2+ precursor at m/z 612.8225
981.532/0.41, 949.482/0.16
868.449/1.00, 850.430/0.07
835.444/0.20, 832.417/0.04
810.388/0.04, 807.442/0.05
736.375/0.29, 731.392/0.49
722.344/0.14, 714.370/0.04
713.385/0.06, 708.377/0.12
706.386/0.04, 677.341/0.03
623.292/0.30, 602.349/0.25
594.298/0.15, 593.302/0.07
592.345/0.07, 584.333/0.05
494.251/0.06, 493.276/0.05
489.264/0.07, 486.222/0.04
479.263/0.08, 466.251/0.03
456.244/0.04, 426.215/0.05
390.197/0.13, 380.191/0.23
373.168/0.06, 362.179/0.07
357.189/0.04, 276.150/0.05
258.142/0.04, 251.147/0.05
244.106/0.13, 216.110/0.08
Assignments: y2 +EK 276.150, y3 +N 390.197, y4 +V 489.264, y5 +L 602.349, y6 +E 731.392, y7 +H 868.449, y8 +L 981.532, b2 +GW 244.106, b3 +L 357.189, b4 +H 494.251, b5 +E 623.292, b6 +L 736.375, b7 +V 835.444, b8 +N 949.482, y2-H2O 258.142, y3-NH3 373.168, y5-H2O 584.333, y6-H2O 713.385, y6-NH3 714.370, y7-H2O 850.430, y7-NH3++ 426.215, a2 216.110, a4 466.251, a6 708.377, internal LH 251.147, internal LHE-H2O 362.179, internal LHE 380.191, internal ELVN 456.244, internal HELV 479.263, internal LHEL 493.276
Interpretation: GWLHELVNEK
Confidence in the match: very strong, 99%
Calculated mass: 1223.6299 Da; Precursor error: +0.5 ppm; Share of listed intensity explained: 88%; Measured neutral mass: 1223.630 Da

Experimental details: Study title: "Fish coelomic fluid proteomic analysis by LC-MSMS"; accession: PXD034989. The digestion used trypsin. The instrument in this experiment was timsTOF Pro.